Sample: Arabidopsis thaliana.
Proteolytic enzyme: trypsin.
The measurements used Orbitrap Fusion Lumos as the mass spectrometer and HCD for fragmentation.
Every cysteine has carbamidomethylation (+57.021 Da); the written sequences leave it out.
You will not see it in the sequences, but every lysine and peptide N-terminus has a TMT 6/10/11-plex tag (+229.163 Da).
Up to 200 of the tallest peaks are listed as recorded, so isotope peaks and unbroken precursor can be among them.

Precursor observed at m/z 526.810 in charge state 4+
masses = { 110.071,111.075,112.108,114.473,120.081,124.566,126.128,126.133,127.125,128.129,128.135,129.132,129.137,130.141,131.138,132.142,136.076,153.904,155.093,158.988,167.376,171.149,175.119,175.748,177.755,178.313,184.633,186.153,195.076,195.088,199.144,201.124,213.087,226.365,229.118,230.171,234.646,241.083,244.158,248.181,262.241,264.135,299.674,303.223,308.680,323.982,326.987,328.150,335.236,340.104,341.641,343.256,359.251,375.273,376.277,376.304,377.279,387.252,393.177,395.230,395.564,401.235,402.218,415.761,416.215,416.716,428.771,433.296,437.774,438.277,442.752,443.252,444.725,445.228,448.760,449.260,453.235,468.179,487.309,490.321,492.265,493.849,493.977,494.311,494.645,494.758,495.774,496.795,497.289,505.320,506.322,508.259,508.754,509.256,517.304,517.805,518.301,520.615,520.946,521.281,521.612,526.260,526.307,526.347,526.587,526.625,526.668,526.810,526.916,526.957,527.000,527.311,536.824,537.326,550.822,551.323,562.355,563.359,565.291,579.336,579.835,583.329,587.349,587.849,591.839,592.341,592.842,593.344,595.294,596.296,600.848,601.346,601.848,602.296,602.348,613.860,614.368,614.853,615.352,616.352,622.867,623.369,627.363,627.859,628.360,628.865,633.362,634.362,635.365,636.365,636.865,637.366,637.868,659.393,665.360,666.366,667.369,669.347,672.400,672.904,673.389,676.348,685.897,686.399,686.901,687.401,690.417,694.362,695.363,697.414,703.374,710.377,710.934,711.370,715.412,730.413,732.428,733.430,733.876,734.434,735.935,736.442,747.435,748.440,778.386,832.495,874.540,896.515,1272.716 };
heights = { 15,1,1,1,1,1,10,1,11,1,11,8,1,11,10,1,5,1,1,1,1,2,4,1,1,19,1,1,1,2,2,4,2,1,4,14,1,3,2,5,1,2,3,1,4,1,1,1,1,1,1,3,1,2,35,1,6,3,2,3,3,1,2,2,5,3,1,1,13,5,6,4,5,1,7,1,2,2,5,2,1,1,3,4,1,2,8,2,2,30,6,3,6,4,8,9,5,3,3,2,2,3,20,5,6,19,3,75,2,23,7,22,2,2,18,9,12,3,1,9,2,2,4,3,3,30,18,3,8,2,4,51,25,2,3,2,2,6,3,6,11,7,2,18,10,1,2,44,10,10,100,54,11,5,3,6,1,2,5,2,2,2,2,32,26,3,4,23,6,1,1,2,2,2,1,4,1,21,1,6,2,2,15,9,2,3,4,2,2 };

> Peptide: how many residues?
The peptide has 13 residues.

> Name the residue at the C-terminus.
Lysine (K).

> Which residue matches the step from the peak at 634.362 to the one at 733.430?
Observed 99.068, residue mass 99.068, matched to valine (V).

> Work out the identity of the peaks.
636.87 -> b8²⁺, 526.81 -> p⁴⁺, 637.37 -> b8²⁺ isotope, 601.35 -> b7²⁺, 634.36 -> y3, 376.28 -> y1, 686.40 -> b9²⁺, 505.32 -> y2, 592.34 -> b7-H2O²⁺, 686.90 -> b9²⁺ isotope, 601.85 -> b7²⁺ isotope, 733.43 -> y4, 627.86 -> b8-H2O²⁺, 592.84 -> b7-H2O²⁺ isotope, 550.82 -> b6²⁺, 230.17 -> intact tag, 437.77 -> b4²⁺, 130.14 -> reporter, 637.87 -> b8²⁺ 2nd isotope, 127.13 -> reporter, 128.14 -> reporter, 126.13 -> reporter, 628.36 -> b8-H2O²⁺ isotope, 131.14 -> reporter, 635.37 -> y3 isotope, 551.32 -> b6²⁺ isotope, 129.13 -> reporter, 616.35 -> y3-H2O, 734.43 -> y4 isotope, 506.32 -> y2 isotope, 377.28 -> y1 isotope, 666.37 -> y10²⁺, 438.28 -> b4²⁺ isotope, 487.31 -> y2-H2O, 229.12 -> internal VE, 874.54 -> b4, 201.12 -> internal VE-CO, 308.68 -> y3-H2O²⁺, 687.40 -> b9²⁺ 2nd isotope, 593.34 -> b7-H2O²⁺ 2nd isotope, 387.25 -> b3²⁺, 602.35 -> b7²⁺ 2nd isotope, 832.50 -> y5, 1272.72 -> b8, 199.14 -> internal VV, 736.44 -> b10²⁺ isotope, 171.15 -> internal VV-CO, 735.94 -> b10²⁺, 244.16 -> y2-H2O²⁺, 628.87 -> b8-H2O²⁺ 2nd isotope, 128.13 -> reporter, 359.25 -> y1-NH3, 428.77 -> b4-H2O²⁺, 328.15 -> internal ETP, 126.13 -> reporter, 129.14 -> reporter, 132.14 -> reporter isotope

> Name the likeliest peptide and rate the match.
1) KGETPETAVVEEK (confidence 0.99)
Another precursor seems to contribute: YDSVHGQWK, charge 3, m/z 526.62; its peaks: 508.26 -> b2, 562.36 -> y2, 595.29 -> b3, 690.42 -> y3, 694.36 -> b4, 747.44 -> y4